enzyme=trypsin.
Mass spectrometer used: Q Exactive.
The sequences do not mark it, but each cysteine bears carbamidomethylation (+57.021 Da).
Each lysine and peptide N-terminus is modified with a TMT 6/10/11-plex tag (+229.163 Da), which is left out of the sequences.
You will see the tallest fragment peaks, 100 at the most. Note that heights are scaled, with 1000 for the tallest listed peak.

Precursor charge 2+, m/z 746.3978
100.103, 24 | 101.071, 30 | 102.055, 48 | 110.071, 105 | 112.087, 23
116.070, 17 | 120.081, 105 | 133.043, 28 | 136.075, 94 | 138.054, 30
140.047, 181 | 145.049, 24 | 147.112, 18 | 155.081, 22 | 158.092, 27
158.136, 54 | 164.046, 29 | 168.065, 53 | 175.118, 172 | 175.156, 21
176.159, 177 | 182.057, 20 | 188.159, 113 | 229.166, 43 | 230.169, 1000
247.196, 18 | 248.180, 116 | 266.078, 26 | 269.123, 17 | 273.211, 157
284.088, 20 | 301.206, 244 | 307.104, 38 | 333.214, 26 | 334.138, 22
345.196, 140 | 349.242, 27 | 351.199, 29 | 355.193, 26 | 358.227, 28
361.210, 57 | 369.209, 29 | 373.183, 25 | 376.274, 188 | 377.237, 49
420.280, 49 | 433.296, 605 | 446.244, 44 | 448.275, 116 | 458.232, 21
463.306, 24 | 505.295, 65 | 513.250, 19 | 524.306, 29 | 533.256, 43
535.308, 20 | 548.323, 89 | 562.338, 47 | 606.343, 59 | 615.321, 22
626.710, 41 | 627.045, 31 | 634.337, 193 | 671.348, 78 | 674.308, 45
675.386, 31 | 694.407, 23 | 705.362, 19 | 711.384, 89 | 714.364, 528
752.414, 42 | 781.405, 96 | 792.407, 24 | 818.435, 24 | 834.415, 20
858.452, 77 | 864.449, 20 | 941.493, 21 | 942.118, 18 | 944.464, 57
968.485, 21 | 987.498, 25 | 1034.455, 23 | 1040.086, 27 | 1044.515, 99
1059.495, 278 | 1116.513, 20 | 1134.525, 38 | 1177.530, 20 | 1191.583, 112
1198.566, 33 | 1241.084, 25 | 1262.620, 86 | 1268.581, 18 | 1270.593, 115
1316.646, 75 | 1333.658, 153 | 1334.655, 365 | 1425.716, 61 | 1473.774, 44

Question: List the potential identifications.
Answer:
1. AFGEFYDGK (confidence 0.99)

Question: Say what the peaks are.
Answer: tag ion at 230.169, y2 at 433.296, b7 at 1059.495, b1 at 301.206, b4 at 634.337, y1 at 376.274, a1 at 273.211, b2 at 448.275, y8 at 1191.583, immonium F at 120.081, y7 at 1044.515, b5 at 781.405, immonium Y at 136.075, y4 at 711.384, y3 at 548.323, y5 at 858.452, b3 at 505.295, a4 at 606.343, b6 at 944.464, a2 at 420.280, immonium E at 102.055, y6 at 987.498, int FGE at 334.138, b8 at 1116.513

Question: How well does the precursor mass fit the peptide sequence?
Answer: The calculated m/z equals 746.3978; accordingly, the error equals -0.1 ppm.

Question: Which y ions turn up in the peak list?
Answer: y1, y2, y3, y4, y5, y6, y7 and y8.

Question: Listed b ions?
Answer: b1, b2, b3, b4, b5, b6, b7 and b8.